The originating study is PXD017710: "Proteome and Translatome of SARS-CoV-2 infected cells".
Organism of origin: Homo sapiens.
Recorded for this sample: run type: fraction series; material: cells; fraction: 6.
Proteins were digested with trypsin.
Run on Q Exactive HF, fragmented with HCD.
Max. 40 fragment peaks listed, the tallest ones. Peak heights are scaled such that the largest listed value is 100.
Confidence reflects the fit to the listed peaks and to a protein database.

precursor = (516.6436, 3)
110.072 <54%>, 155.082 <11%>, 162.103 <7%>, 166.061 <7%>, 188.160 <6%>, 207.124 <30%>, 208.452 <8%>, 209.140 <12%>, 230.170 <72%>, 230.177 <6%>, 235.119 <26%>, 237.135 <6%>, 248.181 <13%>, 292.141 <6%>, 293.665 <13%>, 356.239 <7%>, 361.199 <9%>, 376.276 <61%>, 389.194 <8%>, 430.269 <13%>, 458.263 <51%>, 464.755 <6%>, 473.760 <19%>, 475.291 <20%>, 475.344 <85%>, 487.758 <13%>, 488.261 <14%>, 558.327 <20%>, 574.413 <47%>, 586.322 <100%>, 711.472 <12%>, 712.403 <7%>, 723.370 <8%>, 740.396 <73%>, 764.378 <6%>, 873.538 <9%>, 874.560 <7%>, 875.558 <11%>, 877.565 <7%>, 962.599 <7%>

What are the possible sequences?
(+229.16)-PMQPGPHVVK(+229.16)
Probability: 0.99

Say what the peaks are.
586.322 [b3] | 475.344 [y2] | 740.396 [b5] | 230.170 [intact tag] | 376.276 [y1] | 110.072 [Imm-H] | 458.263 [b2] | 574.413 [y3] | 207.124 [int PH-CO] | 235.119 [int PH] | 558.327 [a3] | 488.261 [int PGPHV] | 487.758 [b7(2+)] | 430.269 [a2] | 711.472 [y4] | 209.140 [int HV-CO] | 155.082 [int PG] | 389.194 [int PGPH] | 723.370 [b5-NH3] | 356.239 [y4(2+)] | 712.403 [a5] | 962.599 [y7] | 237.135 [int HV] | 292.141 [int GPH]

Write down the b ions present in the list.
b2, b3, b5 and b7.

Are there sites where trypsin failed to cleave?
None were missed.

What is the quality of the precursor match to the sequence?
The error is +1.9 ppm relative to the theoretical m/z of 516.6426.